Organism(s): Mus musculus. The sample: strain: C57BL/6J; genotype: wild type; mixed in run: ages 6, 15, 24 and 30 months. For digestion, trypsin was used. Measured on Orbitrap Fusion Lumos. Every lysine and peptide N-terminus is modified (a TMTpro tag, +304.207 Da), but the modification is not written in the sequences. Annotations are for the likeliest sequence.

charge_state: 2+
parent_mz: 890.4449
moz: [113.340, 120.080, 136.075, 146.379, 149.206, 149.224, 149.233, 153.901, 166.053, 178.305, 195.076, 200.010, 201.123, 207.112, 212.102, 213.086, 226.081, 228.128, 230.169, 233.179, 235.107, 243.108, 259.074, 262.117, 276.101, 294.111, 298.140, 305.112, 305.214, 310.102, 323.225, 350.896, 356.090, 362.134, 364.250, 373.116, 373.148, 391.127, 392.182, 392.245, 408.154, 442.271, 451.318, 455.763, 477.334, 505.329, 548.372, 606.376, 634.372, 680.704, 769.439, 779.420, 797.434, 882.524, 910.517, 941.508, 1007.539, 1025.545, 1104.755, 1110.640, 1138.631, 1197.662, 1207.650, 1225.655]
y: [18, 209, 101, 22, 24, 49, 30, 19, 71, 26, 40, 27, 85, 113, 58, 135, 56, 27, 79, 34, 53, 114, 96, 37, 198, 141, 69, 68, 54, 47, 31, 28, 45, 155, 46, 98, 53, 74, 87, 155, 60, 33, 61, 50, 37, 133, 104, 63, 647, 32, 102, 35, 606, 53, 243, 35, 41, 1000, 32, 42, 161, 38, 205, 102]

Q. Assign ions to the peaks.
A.
- y1, 166.053
- y2, 294.111
- y3, 408.154
- b1, 392.245
- b2, 505.329
- b3, 634.372
- b4, 797.434
- b5, 910.517
- b6, 1025.545
- b7, 1138.631
- b8, 1225.655
- y2-H2O, 276.101
- y3-NH3, 391.127
- b4-H2O, 779.420
- b6-H2O, 1007.539
- b8-H2O, 1207.650
- a1, 364.250
- a2, 477.334
- a3, 606.376
- a4, 769.439
- a5, 882.524
- a7, 1110.640
- a8, 1197.662
- LS internal, 201.123
- SF-CO internal, 207.112
- SF internal, 235.107
- NQ internal, 243.108
- FN internal, 262.117
- YLD internal, 392.182
- immonium F, 120.080
- immonium Y, 136.075
- whole tag, 305.214

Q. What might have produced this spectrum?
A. SLEYLDLSFNQM(ox)
Probability: 0.99

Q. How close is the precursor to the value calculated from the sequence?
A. That is an error of +1.7 ppm, since the calculated m/z is 890.4433.

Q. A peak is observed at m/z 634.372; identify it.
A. The annotation at m/z 634.372 is b3, which stands for the first 3 residues (SLE), charge 1+.

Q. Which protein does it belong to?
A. Lumican (Lum, P51885), residues 185 to 196.